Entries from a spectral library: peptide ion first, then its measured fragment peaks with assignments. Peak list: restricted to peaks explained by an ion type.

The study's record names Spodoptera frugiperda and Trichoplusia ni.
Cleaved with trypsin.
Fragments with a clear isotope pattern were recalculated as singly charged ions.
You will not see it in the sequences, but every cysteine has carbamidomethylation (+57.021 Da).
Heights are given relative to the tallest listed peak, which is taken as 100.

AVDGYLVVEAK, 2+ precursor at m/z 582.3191
mz:129.102 int:14 = y1-H2O
mz:136.076 int:25 = Imm-Y
mz:143.118 int:88 = a2
mz:171.114 int:27 = b2
mz:286.143 int:4 = b3
mz:329.183 int:5 = y3-H2O
mz:334.177 int:5 = int. GYL
mz:336.119 int:18 = int. DGY
mz:347.195 int:6 = y3
mz:446.262 int:19 = y4
mz:449.204 int:8 = int. DGYL
mz:545.330 int:15 = y5
mz:658.416 int:22 = y6
mz:821.486 int:6 = y7
mz:878.502 int:29 = y8
mz:993.529 int:100 = y9
ID confidence: confident

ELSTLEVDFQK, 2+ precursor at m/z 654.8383
mz:120.081 int:22 = Imm-F
mz:129.102 int:6 = y1-H2O
mz:130.086 int:6 = y1-NH3
mz:147.113 int:11 = y1
mz:161.092 int:5 = int. ST-CO
mz:171.077 int:7 = int. ST-H2O
mz:173.129 int:4 = int. LS-CO
mz:189.087 int:4 = int. ST
mz:201.124 int:4 = int. LS
mz:215.139 int:100 = a2
mz:225.124 int:14 = b2-H2O
mz:243.134 int:28 = b2
mz:257.161 int:5 = y2-H2O
mz:258.145 int:11 = y2-NH3
mz:275.171 int:11 = y2
mz:276.134 int:6 = int. FQ
mz:312.155 int:13 = b3-H2O
mz:330.164 int:3 = b3
mz:344.146 int:3 = int. EVD
mz:413.204 int:14 = b4-H2O
mz:422.240 int:27 = y3
mz:431.216 int:8 = b4
mz:520.243 int:4 = y4-NH3
mz:526.291 int:2 = b5-H2O
mz:537.268 int:34 = y4
mz:619.303 int:5 = y5-NH3
mz:636.336 int:46 = y5
mz:747.366 int:18 = y6-H2O
mz:765.378 int:86 = y6
mz:878.464 int:51 = y7
mz:979.512 int:35 = y8
mz:1048.533 int:2 = y9-H2O
mz:1066.544 int:88 = y9
ID confidence: confident

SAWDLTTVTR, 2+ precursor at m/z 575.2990
mz:131.081 int:16 = a2
mz:159.077 int:11 = b2
mz:159.091 int:57 = Imm-W
mz:175.120 int:9 = y1
mz:276.168 int:4 = y2
mz:302.114 int:20 = int. WD
mz:460.187 int:3 = b4
mz:476.282 int:22 = y4
mz:577.331 int:54 = y5
mz:690.413 int:51 = y6
mz:805.442 int:100 = y7
mz:974.493 int:21 = y8-NH3
mz:991.522 int:48 = y8
ID confidence: confident